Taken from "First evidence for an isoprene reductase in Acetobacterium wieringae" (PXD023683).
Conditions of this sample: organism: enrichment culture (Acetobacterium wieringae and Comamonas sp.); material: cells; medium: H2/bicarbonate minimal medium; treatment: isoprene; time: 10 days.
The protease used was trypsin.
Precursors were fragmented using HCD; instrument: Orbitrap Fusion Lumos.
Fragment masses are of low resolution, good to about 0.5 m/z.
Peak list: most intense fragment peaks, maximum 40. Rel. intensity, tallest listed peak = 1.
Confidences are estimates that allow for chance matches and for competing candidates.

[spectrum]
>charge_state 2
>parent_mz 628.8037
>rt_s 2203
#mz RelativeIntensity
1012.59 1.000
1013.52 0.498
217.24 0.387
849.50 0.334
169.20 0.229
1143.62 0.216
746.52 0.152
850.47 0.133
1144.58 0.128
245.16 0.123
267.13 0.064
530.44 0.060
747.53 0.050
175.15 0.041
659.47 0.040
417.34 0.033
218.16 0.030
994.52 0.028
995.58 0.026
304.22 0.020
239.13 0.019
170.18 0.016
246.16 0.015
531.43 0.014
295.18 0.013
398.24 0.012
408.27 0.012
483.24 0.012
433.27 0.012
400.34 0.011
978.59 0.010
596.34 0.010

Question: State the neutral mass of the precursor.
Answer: Evaluating 2 × (m/z − 1.00728) gives 1255.593 Da.

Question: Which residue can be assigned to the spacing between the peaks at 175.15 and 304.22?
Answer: gap=129.07; residue=glutamate (E); residue mass=129.04

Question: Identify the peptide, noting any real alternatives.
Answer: IMYCSELLER - 0.99

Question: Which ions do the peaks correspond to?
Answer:
m/z 175.15: y1+
m/z 304.22: y2+
m/z 417.34: y3+
m/z 530.44: y4+
m/z 659.47: y5+
m/z 746.52: y6+
m/z 849.50: y7+
m/z 1012.59: y8+
m/z 1143.62: y9+
m/z 245.16: b2+
m/z 408.27: b3+
m/z 400.34: y3-NH3+
m/z 994.52: y8-H2O+
m/z 217.24: a2+
m/z 531.43: y4+ iso1
m/z 747.53: y6+ iso1
m/z 850.47: y7+ iso1
m/z 1013.52: y8+ iso1
m/z 1144.58: y9+ iso1

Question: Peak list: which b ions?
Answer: b2 and b3.

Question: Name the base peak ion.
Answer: m/z 1012.59 is y8+: the last 8 residues (YCSELLER), charge 1+.

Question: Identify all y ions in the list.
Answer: y1, y2, y3, y4, y5, y6, y7, y8 and y9.

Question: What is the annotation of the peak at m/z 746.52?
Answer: m/z 746.52 is identified as y6+, representing the last 6 residues (SELLER), charge 1+.